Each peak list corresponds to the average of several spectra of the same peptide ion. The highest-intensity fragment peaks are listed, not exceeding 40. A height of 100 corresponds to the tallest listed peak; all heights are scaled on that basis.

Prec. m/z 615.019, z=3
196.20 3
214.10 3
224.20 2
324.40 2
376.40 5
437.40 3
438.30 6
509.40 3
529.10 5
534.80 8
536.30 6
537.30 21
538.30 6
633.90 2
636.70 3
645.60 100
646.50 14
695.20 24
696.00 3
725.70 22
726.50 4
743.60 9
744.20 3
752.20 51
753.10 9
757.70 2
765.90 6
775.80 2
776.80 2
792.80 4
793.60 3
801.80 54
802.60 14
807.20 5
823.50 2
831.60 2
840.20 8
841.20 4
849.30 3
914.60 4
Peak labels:
a2 214.10
b2-H2O 224.20
y3 376.40
b4-H2O 437.40
b4-NH3 438.30
y14³⁺ 534.80
b5-H2O 536.30
b5-NH3 537.30
b5-NH3 isotope 538.30
y11²⁺ 645.60
y12²⁺ 695.20
b13-H2O²⁺ 725.70
y13²⁺ 752.20
y14²⁺ 801.80
Best hit: QIVNVPSFVVRLDTQK
Posterior probability: 90%
Alternatives: n/a
Mods: none
Calculated monoisotopic mass: 1842.0363 Da
Matched intensity: 72%
Order not shown by the fragments: Q1-I2, P6-D13, T14-K16

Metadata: Source species: Schizosaccharomyces pombe. Fragmentation mode: CID. Low-resolution MS/MS; allow 0.5 m/z on fragment masses.